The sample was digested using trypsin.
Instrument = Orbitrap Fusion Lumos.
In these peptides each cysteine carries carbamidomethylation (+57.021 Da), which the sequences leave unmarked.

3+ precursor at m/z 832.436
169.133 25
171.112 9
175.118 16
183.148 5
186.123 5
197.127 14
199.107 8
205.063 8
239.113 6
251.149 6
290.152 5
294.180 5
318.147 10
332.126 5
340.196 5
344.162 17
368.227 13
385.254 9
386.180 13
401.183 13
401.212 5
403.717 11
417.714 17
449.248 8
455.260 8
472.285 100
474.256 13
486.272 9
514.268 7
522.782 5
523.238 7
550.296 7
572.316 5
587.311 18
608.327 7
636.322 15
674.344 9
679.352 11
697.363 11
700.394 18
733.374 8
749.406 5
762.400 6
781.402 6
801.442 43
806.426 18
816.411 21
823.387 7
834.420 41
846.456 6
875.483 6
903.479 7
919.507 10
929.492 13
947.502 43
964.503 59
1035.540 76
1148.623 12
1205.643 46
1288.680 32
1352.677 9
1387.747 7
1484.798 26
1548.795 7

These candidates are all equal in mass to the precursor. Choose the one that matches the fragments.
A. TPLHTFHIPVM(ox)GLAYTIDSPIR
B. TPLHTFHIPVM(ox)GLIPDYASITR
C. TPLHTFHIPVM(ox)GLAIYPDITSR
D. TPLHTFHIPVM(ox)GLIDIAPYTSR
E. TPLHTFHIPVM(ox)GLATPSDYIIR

Candidate A, TPLHTFHIPVM(ox)GLAYTIDSPIR. Looking at matched b and y ions, we get 23 for A, 17 for B, 18 for C, 17 for D and 19 for E.

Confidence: 99%
Identified fragments: y(1) 175.12; y(3) 385.25; y(4) 472.29; y(5) 587.31; y(6) 700.39; y(7) 801.44; y(8) 964.50; y(9) 1035.54; y(10) 1148.62; y(11) 1205.64; y(12) 1352.68; y(14) 1548.80; b(2) 199.11; b(4) 449.25; b(5) 550.30; b(6) 697.36; b(7) 834.42; b(7)++ 417.71; b(8) 947.50; b(8)++ 474.26; b(9)++ 522.78; b(10)++ 572.32; b(12)++ 674.34; y(3)-NH3 368.23; y(4)-NH3 455.26; y(12)-CH4SO 1288.68; y(13)-CH4SO 1387.75; y(14)-CH4SO 1484.80; b(3)-H2O 294.18; b(6)-H2O 679.35; b(7)-H2O 816.41; b(8)-H2O 929.49; a(2) 171.11; a(7) 806.43; a(8) 919.51; int PV-CO 169.13; int PV 197.13; int M(ox)G 205.06; int HT 239.11; int LH 251.15; int M(ox)GL 318.15; int PVM(ox) 344.16; int HTF 386.18; int PVM(ox)G 401.18; int PVM(ox)GL 514.27; int HTFH 523.24; int PLHTFH 733.37